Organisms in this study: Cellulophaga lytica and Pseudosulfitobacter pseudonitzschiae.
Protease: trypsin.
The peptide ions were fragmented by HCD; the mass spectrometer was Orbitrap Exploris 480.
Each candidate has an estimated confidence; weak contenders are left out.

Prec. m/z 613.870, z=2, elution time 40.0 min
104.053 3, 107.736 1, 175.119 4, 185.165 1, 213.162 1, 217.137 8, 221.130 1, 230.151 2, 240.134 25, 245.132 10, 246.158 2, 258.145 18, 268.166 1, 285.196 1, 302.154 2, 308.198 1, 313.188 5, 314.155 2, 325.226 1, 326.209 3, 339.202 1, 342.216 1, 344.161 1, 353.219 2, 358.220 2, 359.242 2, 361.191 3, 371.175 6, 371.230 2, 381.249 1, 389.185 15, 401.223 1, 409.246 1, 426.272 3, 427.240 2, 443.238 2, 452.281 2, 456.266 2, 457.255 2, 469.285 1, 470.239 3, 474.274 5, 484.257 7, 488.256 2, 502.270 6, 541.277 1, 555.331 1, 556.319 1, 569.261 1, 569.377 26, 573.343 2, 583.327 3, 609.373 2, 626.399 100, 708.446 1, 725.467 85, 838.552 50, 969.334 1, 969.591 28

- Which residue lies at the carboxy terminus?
  R, arginine.

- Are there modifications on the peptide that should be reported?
  No, none to report.

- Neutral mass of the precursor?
  The expression (m/z − 1.00728) × 2 evaluates to 1225.725 Da.

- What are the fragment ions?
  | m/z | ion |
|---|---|
| 175.119 | y1 |
| 246.158 | y2 |
| 359.242 | y3 |
| 569.377 | y5 |
| 626.399 | y6 |
| 725.467 | y7 |
| 838.552 | y8 |
| 969.591 | y9 |
| 258.145 | b3 |
| 389.185 | b4 |
| 502.270 | b5 |
| 342.216 | y3-NH3 |
| 609.373 | y6-NH3 |
| 708.446 | y7-NH3 |
| 240.134 | b3-H2O |
| 371.175 | b4-H2O |
| 484.257 | b5-H2O |
| 583.327 | b6-H2O |
| 230.151 | a3 |
| 361.191 | a4 |
| 474.274 | a5 |
| 185.165 | internal LV-CO |
| 213.162 | internal LV |
| 217.137 | internal IM-CO |
| 245.132 | internal IM |
| 268.166 | internal GPL |
| 381.249 | internal GPLL |
| 401.223 | internal MLVG |
| 104.053 | immonium M |

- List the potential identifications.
  GSIMLVGPLLAR
P(correct): 99%

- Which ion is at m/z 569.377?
  Peak m/z 569.377 -> y5: the last 5 residues (PLLAR), charge 1+.

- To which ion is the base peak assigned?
  At m/z 626.399: y6, corresponding to the last 6 residues (GPLLAR), charge 1+.

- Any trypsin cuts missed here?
  Zero missed sites.

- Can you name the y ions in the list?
  y1, y2, y3, y5, y6, y7, y8 and y9.